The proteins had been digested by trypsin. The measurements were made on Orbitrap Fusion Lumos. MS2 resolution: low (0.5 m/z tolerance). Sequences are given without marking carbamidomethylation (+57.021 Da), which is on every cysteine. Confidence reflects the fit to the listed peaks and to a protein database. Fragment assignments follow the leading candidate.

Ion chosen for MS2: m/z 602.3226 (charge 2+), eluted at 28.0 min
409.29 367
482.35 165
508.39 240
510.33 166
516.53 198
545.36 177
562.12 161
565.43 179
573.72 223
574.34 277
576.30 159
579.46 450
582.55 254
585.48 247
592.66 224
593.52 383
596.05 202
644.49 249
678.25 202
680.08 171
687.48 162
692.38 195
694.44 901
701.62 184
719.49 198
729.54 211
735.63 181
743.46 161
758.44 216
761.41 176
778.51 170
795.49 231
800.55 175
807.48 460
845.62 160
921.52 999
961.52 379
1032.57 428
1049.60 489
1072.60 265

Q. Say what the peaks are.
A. 409.29 is y3 +YVK; 508.39 is y4 +V; 579.46 is y5 +A; 694.44 is y6 +D; 807.48 is y7 +I; 921.52 is y8 +N; 1049.60 is y9 +Q; 510.33 is b5; 795.49 is b8 +DAV; 1032.57 is y9-17; 778.51 is b8-17; 482.35 is a5; 593.52 is precursor-18(2+)

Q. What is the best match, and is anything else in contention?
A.
1. GPQNIDAVYVK, 0.99

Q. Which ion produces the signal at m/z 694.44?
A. m/z 694.44 = y6; the last 6 residues (DAVYVK), charge 1+.

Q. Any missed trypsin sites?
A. Count: 0.

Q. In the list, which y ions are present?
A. y3, y4, y5, y6, y7, y8 and y9.